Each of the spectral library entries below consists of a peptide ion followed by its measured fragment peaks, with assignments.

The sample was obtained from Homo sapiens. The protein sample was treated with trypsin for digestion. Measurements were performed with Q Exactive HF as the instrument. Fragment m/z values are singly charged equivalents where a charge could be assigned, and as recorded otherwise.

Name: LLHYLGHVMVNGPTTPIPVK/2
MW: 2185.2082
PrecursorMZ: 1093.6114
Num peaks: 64
147.113 27 y1
169.133 27 int PV-CO
183.149 6
197.128 18 int PV
199.108 4 int PT
212.439 18
246.181 10 y2
251.150 4 int LH
264.134 4
273.134 7 int HY-CO
294.155 6 int GHV
301.129 14 int HY
325.223 5 y3-H2O
343.234 100 y3
346.223 10 b3-H2O
364.185 4
364.235 77 b3
396.201 6
414.213 6 int LHY
442.206 5
456.317 4 y4
471.234 5 int HYLG
499.302 12 a4
524.269 4
527.298 29 b4
553.372 19 y5
580.294 4
608.300 4
638.313 9
640.384 17 b5
667.851 6 b12^2
686.331 4
695.332 6
697.403 13 b6
701.348 4
707.359 4
791.402 4
799.418 4
806.470 19 a7
808.429 7 b15-H2O^2
834.461 35 b7
838.399 4
852.526 5 y8
905.523 11
909.535 7 y9
933.531 38 b8
937.476 4
1023.574 9 y10
1064.570 23 b9
1122.644 5 y11
1135.627 4
1163.641 24 b10
1253.690 21 y12
1277.677 16 b11
1334.712 20 b12
1352.745 7 y13
1489.808 7 y14
1546.821 11 y15
1597.844 4
1598.817 9
1615.839 5 b15-H2O
1659.910 12 y16
1815.987 13
3233.728 5
How sure: 0.99

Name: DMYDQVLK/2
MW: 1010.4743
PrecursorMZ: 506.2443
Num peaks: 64
147.044 1
147.065 5
147.076 1
147.112 17 y1
149.069 2
153.066 12
154.049 3
159.058 7
171.076 100
175.118 2
181.062 2
182.128 2
183.112 2
184.041 1
185.164 3
191.090 2
199.070 2
199.107 2
200.139 4
201.068 2
210.123 2
212.990 2
213.014 3
213.159 1
219.079 61 a2
222.094 2
226.080 1
227.066 2
227.102 3
228.135 5
229.064 4 b2-H2O
233.091 2
242.185 3 y2-H2O
244.092 25
244.166 2 y4^2
247.074 7 b2
260.196 19 y2
279.097 10
296.123 5
298.139 1
305.093 1
308.121 1
326.133 2
341.217 2 int QVL
343.160 16 int DQV
359.264 7 y3
379.161 3
390.132 2
407.093 2
407.155 45 int YDQ
410.139 1 b3
443.190 2
456.243 2 int DQVL
461.206 3
469.313 3 y4-H2O
470.299 8 y4-NH3
475.217 1
478.231 7
487.323 6 y4
489.197 2
574.293 1
591.320 1
602.351 17 y5
765.414 24 y6
How sure: 0.99

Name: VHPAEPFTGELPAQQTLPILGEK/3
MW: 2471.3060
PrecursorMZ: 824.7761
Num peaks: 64
147.113 12 y1
166.061 13
169.097 24 int PA
175.118 7
183.149 16 int LP-CO
186.124 8
187.071 11 int GE
201.124 7
211.145 14 int LP
212.103 8 int QT-H2O
220.108 15
223.156 12
228.134 7
229.093 15
230.114 9 int QT
231.098 6
233.165 7
237.135 44 b2
245.128 7 int PF
247.107 7
251.151 12
288.118 9 int TGE
292.130 10
293.115 7
297.156 26 int PAQ
298.139 26 int PAE
311.134 9
328.164 13 int AQQ
333.177 22 y3
346.174 7 int PFT
362.182 17
425.214 11 int PAQQ
446.260 24 y4
459.727 9 b9-H2O^2
504.251 8
508.252 9
510.291 11 int PILGE
532.244 21 int PFTGE
534.269 31 b5
554.820 9 y10-H2O^2
633.297 12
638.396 6 y6-H2O
639.345 11 int PAQQTL
643.303 7
645.321 7 int PFTGEL
656.398 100 y6
732.365 8
769.483 26 y7
778.394 8 b7
829.376 14
870.532 20 y8
936.464 12 b9
942.462 6
981.561 17 y9-NH3
999.591 6
1065.494 31 b10
1109.621 14 y10-NH3
1126.643 12 y10
1150.604 14
1178.582 29 b11
1197.678 9 y11
1271.713 28
1294.741 35 y12
1400.743 10
How sure: 0.99

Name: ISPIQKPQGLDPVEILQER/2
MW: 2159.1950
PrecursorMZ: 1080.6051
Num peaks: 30
175.119 7 y1
183.149 17 int PI-CO
211.145 6 int PI
226.117 6 int PQ
239.150 16
240.135 16
257.161 8 int QK
280.165 5 b3-H2O
298.177 5 b3
308.285 4
339.203 20 int PIQ
357.236 4
411.254 5 b4
467.297 7 int PIQK
511.251 7 int PQGLD
545.304 5 y4
658.384 8 y5
701.362 4
811.951 4
819.378 4
872.743 4
983.554 95 y8
1098.573 6 y9
1269.682 5
1327.757 5
1399.521 4
1493.796 100 y13
1495.779 11
1603.858 5 y14-H2O
1621.887 5 y14
How sure: 0.99